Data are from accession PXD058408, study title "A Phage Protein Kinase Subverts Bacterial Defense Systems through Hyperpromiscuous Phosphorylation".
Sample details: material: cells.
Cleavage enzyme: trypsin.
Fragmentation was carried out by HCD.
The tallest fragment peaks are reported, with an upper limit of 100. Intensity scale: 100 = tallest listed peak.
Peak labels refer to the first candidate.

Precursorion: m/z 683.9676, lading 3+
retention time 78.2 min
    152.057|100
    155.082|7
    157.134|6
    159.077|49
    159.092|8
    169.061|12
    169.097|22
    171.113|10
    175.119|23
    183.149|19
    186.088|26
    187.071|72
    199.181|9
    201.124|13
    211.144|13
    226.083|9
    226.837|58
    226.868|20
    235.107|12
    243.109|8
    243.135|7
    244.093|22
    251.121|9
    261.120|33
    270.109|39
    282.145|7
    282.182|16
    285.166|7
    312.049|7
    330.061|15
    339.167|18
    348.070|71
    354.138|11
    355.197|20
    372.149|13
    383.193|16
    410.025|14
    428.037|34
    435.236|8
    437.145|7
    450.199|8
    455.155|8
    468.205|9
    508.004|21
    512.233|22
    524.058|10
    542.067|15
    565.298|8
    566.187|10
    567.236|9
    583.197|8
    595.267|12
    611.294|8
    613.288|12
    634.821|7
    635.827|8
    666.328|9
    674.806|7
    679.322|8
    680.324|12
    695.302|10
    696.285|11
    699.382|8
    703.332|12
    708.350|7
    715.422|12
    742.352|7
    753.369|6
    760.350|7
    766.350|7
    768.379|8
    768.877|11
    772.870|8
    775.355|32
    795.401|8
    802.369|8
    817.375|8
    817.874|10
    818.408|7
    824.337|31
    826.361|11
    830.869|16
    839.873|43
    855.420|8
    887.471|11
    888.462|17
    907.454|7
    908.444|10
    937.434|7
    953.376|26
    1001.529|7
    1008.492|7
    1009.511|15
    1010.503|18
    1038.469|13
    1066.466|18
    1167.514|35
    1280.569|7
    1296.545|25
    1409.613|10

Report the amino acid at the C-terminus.
R, that is, arginine.

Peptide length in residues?
A total of 16 residues.

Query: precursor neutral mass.
With 1.00728 as the proton mass, (m/z − 1.00728) × 3 = 2048.881 Da.

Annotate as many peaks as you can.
{"187.071": "b2", "159.077": "a2", "839.873": "y12++", "270.109": "int PGD", "1167.514": "y7", "824.337": "y4", "953.376": "y5", "1296.545": "y8", "175.119": "y1", "244.093": "b3", "512.233": "int PGDIE", "1066.466": "y6", "830.869": "y12-H2O++", "383.193": "int PGDI", "372.149": "b4", "169.061": "b2-H2O", "354.138": "b4-H2O", "696.285": "y3", "226.083": "b3-H2O", "583.197": "y2"}

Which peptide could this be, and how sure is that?
GEGQPGDIETLEQLC(gsh)R
How sure: 0.90

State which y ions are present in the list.
y1, y2, y3, y4, y5, y6, y7, y8 and y12.